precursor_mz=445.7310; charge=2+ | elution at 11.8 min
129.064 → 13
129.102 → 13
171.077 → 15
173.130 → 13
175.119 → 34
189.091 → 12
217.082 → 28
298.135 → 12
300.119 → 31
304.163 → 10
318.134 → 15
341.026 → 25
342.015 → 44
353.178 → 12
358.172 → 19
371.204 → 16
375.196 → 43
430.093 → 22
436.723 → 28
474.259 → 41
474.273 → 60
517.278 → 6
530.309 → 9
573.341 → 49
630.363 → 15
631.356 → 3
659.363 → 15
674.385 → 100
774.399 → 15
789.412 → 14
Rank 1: TDTVVAER [0.99]
Elemental formula: C36H63N11O15 | Theoretical neutral mass: 889.4505 Da | Precursor error: -3.4 ppm | Matched intensity: 60% | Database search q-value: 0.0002
What each peak is:
175.119 → y1
189.091 → a2
217.082 → b2
300.119 → b3-18
304.163 → y2
318.134 → b3
358.172 → y3-17
375.196 → y3
436.723 → prec-18(2+)
474.273 → y4
573.341 → y5
674.385 → y6
789.412 → y7

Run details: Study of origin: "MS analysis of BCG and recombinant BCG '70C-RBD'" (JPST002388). Experimental condition: organism: Mycobacterium bovis BCG; medium: Sauton medium; extract: SDS-PAGE gel band, in-gel trypsin digest. Peptides were produced with trypsin as the protease. MS/MS acquired on TripleTOF 5600.